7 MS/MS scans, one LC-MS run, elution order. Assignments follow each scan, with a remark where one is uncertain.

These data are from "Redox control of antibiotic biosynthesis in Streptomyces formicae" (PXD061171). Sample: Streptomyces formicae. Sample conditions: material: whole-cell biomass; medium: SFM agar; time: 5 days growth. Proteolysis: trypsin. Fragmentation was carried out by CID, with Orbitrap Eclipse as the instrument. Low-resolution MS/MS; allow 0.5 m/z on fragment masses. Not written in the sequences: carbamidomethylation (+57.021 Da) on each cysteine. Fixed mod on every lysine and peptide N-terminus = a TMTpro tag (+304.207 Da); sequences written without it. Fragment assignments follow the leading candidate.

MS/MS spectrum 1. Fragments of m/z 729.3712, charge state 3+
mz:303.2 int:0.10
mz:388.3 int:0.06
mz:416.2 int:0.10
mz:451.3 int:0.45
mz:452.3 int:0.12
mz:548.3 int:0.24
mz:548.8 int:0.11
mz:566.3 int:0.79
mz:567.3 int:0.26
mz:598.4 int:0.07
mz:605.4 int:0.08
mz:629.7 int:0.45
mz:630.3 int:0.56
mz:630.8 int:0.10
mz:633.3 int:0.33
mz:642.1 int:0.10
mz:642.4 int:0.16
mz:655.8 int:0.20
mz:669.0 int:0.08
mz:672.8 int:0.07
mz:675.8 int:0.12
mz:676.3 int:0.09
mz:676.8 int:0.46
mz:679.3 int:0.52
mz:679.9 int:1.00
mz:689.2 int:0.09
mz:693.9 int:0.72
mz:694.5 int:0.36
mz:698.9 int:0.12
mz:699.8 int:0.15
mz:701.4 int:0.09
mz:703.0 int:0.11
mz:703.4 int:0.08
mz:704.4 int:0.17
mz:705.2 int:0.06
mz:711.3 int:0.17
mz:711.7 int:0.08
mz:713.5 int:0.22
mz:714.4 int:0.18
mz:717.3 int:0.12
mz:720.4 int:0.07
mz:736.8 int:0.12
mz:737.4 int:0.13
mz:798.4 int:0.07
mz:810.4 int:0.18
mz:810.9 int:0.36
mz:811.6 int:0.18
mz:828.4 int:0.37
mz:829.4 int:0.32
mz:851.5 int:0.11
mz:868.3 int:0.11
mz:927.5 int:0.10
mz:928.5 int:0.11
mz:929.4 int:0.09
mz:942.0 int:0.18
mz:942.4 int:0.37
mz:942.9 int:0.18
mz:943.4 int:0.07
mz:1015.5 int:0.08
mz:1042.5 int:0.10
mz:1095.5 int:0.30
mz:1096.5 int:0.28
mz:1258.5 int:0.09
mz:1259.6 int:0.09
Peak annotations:
451.3: y1+
452.3: y1+ isotope
548.3: b7++ or y2-H2O+
566.3: y2+
567.3: y2+ isotope
605.4: b3+
629.7: b8++
679.3: b9++
704.4: b4+
705.2: b4+ isotope
713.5: y3+
736.8: b10++
810.9: b11++
828.4: y4+
851.5: b5+
868.3: b12++
927.5: y5+
1095.5: b7+
1258.5: b8+
Match: DGQVFDEYVDFDK isolated at M+1
Chance of being right: 0.99
Could also be: nothing close
Calculated mass: 2184.0872 Da

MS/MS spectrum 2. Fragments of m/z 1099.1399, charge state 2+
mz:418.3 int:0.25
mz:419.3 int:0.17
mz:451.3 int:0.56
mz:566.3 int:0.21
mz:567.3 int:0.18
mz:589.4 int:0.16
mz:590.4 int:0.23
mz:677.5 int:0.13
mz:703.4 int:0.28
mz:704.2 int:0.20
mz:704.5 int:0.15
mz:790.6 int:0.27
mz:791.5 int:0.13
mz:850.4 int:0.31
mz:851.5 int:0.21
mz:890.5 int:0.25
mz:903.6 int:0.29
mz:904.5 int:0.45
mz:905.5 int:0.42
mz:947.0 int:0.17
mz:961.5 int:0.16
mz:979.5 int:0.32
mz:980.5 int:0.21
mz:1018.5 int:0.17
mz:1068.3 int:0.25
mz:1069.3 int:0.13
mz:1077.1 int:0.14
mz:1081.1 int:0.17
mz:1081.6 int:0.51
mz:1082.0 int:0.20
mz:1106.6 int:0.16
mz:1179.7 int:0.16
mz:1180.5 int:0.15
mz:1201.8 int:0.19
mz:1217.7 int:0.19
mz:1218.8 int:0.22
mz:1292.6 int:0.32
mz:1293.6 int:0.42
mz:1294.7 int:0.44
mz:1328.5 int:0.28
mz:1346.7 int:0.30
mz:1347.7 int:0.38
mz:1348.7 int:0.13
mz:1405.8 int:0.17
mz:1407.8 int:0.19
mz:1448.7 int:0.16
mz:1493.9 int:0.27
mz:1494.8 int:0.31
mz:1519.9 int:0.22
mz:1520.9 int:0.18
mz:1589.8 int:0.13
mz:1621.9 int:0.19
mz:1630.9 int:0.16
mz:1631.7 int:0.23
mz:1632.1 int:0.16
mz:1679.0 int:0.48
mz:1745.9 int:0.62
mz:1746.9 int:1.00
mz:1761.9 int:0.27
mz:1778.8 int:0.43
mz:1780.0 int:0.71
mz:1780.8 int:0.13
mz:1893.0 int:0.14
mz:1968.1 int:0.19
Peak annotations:
418.3: b1+
451.3: y1+
566.3: y2+
590.4: y7++
677.5: b4+
703.4: y3+
790.6: b5+
791.5: b5+ isotope
850.4: y4+
851.5: y4+ isotope
903.6: b6+
961.5: y5-H2O+
979.5: y5+
980.5: y5+ isotope
1179.7: y7+
1217.7: b9+
1293.6: y8+
1346.7: b10+
1493.9: b11+
1494.8: b11+ isotope
1519.9: y10+
1520.9: y10+ isotope
1630.9: b12+
1745.9: b13+
1761.9: y13-NH3+
1778.8: y13+
Match: ITGTLINSLQ(deam)FHDK isolated at M+1
Chance of being right: 0.75
Could also be: ITGTLIN(deam)SLQFHDK isolated at M+1 0.15

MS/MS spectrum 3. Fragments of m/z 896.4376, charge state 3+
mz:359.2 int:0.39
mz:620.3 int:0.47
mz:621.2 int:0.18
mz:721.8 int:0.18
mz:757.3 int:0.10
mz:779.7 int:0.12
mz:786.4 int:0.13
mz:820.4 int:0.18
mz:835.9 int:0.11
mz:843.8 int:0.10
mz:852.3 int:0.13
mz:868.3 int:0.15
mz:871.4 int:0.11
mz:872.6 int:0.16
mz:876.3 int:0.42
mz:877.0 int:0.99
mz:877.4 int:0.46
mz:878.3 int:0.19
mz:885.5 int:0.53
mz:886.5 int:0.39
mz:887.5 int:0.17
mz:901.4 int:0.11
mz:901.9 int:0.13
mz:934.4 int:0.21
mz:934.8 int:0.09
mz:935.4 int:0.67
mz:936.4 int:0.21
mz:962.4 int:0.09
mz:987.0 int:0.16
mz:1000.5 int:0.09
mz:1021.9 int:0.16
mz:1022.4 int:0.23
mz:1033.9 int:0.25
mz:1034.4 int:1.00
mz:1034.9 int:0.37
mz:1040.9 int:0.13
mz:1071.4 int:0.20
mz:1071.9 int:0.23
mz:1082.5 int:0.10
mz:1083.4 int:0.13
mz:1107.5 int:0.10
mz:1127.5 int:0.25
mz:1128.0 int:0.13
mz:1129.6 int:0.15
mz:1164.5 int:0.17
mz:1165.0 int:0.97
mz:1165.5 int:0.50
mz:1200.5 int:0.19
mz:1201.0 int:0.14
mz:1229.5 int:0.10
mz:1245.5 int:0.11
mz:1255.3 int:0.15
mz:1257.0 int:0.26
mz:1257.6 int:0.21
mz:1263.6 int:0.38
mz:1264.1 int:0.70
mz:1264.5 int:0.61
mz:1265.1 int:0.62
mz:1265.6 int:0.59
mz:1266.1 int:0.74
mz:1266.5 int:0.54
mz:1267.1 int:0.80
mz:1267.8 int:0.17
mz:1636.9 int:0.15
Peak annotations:
359.2: y3+
620.3: b3+
621.2: b3+ isotope
721.8: b10++
779.7: b11++
786.4: y8+
820.4: b5+
843.8: b12++
876.3: y16++
885.5: y9+
886.5: y9+ isotope
901.4: b13++
934.4: y17++
935.4: b6+
936.4: b6+ isotope
1000.5: y10+
1022.4: b16++
1034.4: y19++
1071.9: b17++
1082.5: b7+
1127.5: y21++
1129.6: y11+
1165.0: b19++
1200.5: b20++
1229.5: b8+
1257.0: b21++
Match: EADAEDFFGRDEDVAAVADALR isolated at M+1
Chance of being right: 0.99
Could also be: nothing close
Calculated mass: 2685.2843 Da

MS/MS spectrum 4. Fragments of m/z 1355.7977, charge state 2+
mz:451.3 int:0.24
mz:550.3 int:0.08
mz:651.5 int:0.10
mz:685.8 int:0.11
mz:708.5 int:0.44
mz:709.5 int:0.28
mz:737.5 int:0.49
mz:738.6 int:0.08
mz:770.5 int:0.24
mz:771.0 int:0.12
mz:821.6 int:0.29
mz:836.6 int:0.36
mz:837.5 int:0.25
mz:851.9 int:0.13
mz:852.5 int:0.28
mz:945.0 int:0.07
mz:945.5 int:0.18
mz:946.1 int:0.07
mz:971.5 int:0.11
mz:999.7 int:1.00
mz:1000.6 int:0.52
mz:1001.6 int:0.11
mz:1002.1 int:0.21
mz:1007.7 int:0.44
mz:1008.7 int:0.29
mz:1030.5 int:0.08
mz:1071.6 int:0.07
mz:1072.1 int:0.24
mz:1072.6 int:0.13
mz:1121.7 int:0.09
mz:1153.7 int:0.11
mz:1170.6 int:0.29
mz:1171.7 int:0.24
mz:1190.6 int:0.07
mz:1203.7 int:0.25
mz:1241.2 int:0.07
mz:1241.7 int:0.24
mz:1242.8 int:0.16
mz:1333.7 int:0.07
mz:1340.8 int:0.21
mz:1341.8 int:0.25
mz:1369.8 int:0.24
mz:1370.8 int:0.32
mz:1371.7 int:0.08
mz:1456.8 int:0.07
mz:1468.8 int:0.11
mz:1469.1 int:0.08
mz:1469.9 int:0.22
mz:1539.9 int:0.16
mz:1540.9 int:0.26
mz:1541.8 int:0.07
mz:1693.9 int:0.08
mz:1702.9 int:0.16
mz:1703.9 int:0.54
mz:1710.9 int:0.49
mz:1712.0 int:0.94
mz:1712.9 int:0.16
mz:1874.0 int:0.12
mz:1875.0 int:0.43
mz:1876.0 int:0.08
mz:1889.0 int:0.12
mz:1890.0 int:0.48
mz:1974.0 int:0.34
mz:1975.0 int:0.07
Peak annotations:
451.3: y1+
550.3: y2+
651.5: y3+
708.5: y4+
737.5: b1+
738.6: b1+ isotope
821.6: y5+
836.6: b2+
837.5: b2+ isotope
945.0: b11++
971.5: a3+
999.7: b3+
1000.6: b3+ isotope
1007.7: y6+
1008.7: y6+ isotope
1071.6: b14-H2O++
1153.7: b5+
1170.6: y7+
1171.7: y7+ isotope
1241.7: y8+
1242.8: y8+ isotope
1340.8: y9+
1341.8: a7+
1369.8: b7+
1468.8: b8+
1539.9: b9+
1693.9: y13-NH3+
1702.9: b10+
1710.9: y13+
1874.0: y14+
1889.0: b11+
Match: KVYPGTDVAYWIGTVK isolated at M+1
Chance of being right: 0.99
Could also be: nothing close
Calculated mass: 2708.5723 Da

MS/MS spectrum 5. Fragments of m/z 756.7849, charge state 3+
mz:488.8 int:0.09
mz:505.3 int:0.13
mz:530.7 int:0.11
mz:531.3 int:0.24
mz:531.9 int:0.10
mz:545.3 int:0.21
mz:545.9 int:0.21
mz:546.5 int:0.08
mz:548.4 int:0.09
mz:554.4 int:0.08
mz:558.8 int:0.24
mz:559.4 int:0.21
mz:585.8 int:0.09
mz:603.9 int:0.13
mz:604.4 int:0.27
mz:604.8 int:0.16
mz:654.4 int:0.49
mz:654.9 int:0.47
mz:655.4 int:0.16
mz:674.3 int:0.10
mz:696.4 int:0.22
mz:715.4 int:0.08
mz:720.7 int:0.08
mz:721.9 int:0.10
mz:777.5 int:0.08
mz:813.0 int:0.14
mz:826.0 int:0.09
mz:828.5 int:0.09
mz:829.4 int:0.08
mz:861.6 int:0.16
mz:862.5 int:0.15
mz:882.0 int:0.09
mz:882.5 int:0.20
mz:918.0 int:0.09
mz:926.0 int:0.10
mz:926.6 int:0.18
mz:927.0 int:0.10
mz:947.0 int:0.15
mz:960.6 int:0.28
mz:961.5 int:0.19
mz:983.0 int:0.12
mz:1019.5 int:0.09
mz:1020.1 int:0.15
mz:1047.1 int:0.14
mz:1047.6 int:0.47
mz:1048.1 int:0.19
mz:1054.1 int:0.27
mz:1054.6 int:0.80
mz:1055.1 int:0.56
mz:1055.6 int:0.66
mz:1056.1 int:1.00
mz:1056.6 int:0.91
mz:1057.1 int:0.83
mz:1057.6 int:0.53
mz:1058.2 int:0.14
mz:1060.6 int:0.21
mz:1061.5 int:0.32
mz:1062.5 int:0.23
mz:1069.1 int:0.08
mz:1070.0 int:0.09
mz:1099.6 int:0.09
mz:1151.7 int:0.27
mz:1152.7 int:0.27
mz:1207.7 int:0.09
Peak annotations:
505.3: b2+
545.3: y5+
558.8: b8++
654.4: y12++
715.4: y7+
720.7: b11++
777.5: b12++
828.5: y8+
926.6: b16++
960.6: b7+
961.5: b7+ isotope
1047.6: b18++
1054.6: y10+
1099.6: b8-NH3+
1151.7: y11+
Match: AELGAVDRPLILAVGALER isolated at M+1
Chance of being right: 0.99
Could also be: nothing close
Calculated mass: 2266.3334 Da

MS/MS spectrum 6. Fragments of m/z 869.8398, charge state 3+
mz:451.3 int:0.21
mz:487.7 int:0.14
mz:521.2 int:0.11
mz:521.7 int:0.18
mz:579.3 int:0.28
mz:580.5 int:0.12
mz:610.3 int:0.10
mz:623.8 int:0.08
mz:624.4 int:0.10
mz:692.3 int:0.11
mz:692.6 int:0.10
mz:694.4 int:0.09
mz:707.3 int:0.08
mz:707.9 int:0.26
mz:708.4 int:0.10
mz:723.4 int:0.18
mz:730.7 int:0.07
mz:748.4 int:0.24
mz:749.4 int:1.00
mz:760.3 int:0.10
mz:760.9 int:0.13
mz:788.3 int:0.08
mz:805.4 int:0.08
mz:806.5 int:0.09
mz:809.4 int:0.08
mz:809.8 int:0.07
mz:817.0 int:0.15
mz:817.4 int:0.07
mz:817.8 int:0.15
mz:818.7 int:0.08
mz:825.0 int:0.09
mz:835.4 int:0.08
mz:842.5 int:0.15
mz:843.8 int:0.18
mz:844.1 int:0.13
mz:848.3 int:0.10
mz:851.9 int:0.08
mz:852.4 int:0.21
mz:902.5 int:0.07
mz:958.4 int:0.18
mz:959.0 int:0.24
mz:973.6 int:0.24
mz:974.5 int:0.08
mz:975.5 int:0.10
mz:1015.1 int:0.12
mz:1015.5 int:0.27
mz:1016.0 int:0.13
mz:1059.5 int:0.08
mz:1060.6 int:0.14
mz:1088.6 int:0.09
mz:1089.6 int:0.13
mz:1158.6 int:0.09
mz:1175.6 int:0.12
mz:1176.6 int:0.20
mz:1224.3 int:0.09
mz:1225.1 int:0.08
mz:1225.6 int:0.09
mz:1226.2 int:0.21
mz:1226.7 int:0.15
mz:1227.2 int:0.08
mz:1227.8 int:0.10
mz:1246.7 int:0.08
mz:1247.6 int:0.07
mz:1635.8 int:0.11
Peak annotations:
451.3: y1+
579.3: y2+
580.5: y2+ isotope
623.8: b9++
692.3: y3+
707.3: b11-H2O++
760.3: b12++ or a5+
805.4: y4+
809.8: y12++
817.8: b13++
958.4: b16++
973.6: y6+
974.5: y6+ isotope
1015.1: b17++
1059.5: b8+
1088.6: y7+
1158.6: y8-NH3+
1175.6: y8+
Match: VDVLGVTAWSVSDPALLQK isolated at M+1
Chance of being right: 0.90
Could also be: nothing close
Calculated mass: 2605.4976 Da

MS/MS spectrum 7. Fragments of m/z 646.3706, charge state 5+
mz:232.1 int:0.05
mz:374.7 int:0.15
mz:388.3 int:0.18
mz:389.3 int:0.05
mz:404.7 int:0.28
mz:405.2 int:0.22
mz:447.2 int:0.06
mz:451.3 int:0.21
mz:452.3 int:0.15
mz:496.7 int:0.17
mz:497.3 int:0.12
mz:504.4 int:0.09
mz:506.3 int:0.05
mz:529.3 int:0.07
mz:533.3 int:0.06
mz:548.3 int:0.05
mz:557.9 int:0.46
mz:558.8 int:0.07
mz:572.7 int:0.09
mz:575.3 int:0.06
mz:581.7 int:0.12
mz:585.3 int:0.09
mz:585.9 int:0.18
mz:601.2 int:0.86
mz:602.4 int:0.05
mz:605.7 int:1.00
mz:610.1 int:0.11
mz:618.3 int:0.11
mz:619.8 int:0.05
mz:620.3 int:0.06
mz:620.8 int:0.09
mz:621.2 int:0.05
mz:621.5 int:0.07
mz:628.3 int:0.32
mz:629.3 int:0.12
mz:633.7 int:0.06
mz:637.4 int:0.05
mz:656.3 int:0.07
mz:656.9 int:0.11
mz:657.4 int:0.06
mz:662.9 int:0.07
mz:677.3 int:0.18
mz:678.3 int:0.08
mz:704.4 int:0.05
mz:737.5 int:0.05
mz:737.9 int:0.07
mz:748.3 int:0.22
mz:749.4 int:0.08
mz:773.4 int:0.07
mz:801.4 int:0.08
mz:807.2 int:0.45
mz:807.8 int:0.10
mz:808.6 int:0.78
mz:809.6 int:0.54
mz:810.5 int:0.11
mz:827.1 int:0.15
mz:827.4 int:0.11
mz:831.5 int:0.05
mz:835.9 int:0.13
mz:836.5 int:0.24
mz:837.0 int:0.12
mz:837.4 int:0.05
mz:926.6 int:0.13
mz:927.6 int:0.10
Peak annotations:
404.7: y4++
451.3: y1+
548.3: b3+
585.3: y11+++
677.3: b4+
678.3: b4+ isotope
737.5: b12++
748.3: b5+
749.4: b5+ isotope
801.4: b14++
808.6: y4+
827.1: y18+++
827.4: b6-H2O+
Match: DGAEAPTEEVVAAGLEAAKPFIK isolated at M+2
Chance of being right: 0.90
Could also be: nothing close
Calculated mass: 3224.8114 Da